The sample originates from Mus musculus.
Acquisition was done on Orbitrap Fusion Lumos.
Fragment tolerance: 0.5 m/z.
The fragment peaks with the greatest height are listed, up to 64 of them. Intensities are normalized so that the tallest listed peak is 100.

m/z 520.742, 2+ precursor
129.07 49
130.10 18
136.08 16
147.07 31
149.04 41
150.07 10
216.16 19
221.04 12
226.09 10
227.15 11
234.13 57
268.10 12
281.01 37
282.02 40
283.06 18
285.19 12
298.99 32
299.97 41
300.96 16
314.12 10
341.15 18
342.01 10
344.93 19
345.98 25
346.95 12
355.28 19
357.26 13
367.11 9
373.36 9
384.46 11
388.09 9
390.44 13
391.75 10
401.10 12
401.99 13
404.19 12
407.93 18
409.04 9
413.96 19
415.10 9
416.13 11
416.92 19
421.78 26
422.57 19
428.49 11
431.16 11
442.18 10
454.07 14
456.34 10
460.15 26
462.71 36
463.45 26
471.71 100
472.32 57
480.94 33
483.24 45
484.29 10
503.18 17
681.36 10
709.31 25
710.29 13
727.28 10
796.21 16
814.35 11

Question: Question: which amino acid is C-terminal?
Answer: K = lysine.

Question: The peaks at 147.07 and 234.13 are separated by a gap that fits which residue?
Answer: The match is serine (S): gap 87.06, residue mass 87.03.

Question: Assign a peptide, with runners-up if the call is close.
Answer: {"KRES[Phospho]PESK": "99%"}

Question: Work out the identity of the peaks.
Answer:
129.07	y1-H2O
147.07	y1
234.13	y2
268.10	b2-NH3
285.19	b2
314.12	y5^2
460.15	y4
471.71	precursor-H3PO4^2
483.24	b4-H3PO4
484.29	b4-H3PO4 13C
709.31	b6-H3PO4
710.29	b6-H3PO4 13C
796.21	b7-H3PO4
814.35	y7-H3PO4

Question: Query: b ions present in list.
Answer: b2.

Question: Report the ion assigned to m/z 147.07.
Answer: m/z 147.07 is labelled y1, which refers to the last residue (K), charge 1+.

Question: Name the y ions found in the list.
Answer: y1, y2, y4 and y5.

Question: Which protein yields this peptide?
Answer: WD repeat-containing protein 76 (Wdr76, A6PWY4), residues 192 to 199.